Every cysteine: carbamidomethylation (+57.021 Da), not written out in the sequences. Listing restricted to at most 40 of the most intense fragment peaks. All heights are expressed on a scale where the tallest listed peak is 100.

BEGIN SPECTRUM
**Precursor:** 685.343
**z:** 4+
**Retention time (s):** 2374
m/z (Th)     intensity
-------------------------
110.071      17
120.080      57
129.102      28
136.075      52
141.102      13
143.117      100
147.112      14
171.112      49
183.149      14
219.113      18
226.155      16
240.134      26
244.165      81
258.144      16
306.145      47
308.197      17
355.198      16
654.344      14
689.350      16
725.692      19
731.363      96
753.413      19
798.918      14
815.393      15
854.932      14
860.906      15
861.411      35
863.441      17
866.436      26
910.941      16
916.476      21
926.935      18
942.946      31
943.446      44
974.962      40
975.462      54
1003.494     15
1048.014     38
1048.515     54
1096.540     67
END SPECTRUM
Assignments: {"110.07": "immonium H", "120.08": "immonium F", "129.10": "y1-H2O+", "136.08": "immonium Y", "143.12": "a2+", "147.11": "y1+", "171.11": "b2+", "219.11": "internal AF", "226.16": "y2-H2O+", "240.13": "b3-H2O+", "244.17": "y2+", "258.14": "b3+", "306.15": "internal SAF", "308.20": "internal PPI", "355.20": "y3-H2O+", "689.35": "y11++", "731.36": "y18+++", "861.41": "y14++", "866.44": "y7+", "942.95": "y15++", "943.45": "y15++ isotope", "1003.49": "y8+", "1048.01": "y17++", "1048.52": "y17++ isotope", "1096.54": "y18++"}
ID: AVSAFAPPIYTQDFNLHHQEVEPK
Probability correct: 90%
Runners-up: none close
Modified residues: none; Molecular formula: C126H184N32O37; Calculated mass: 2737.3500 Da; Intensity explained: 76%; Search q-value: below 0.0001; Observed mass: 2737.343 Da

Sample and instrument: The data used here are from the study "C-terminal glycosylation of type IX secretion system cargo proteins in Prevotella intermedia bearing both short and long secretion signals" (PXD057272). Species: Prevotella intermedia ATCC 25611 = DSM 20706. Sample details: strain: ATCC 25611; medium: brain-heart infusion and tryptic soy broth with hemin, vitamin K and cysteine; time: 24 h growth. Peptides were produced with trypsin as the protease. The instrument was Orbitrap Fusion Lumos.